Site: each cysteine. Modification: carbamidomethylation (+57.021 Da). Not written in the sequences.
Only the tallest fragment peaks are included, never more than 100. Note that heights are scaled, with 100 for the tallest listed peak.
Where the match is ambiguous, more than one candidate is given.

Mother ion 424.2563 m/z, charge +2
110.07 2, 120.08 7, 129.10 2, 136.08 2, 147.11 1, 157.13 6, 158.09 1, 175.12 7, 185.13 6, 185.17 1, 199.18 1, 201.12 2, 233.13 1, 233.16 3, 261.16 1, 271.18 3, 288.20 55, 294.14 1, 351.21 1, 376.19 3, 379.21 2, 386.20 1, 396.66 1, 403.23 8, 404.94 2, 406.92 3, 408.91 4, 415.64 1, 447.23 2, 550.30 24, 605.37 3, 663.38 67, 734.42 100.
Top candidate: IALFDIR
Probability correct: 98%
Theoretical neutral mass: 846.4963 Da | Explained intensity: 91% | Cleavages seen: 6 of 6 | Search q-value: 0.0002 | Order taken from the database: none
Peak labels:
ion	m/z
immonium F	120.08
a2	157.13
y1-NH3	158.09
y1	175.12
b2	185.13
int. LF-CO	233.16
int. LF	261.16
y2-NH3	271.18
y2	288.20
int. LFD	376.19
y3-NH3	386.20
y3	403.23
int. ALFD	447.23
y4	550.30
y5	663.38
y6	734.42

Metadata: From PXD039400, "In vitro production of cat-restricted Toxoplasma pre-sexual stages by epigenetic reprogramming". Organisms in this study: Homo sapiens and Toxoplasma gondii RH. Proteolysis was carried out with trypsin. The mass spectrometer was Q Exactive HF.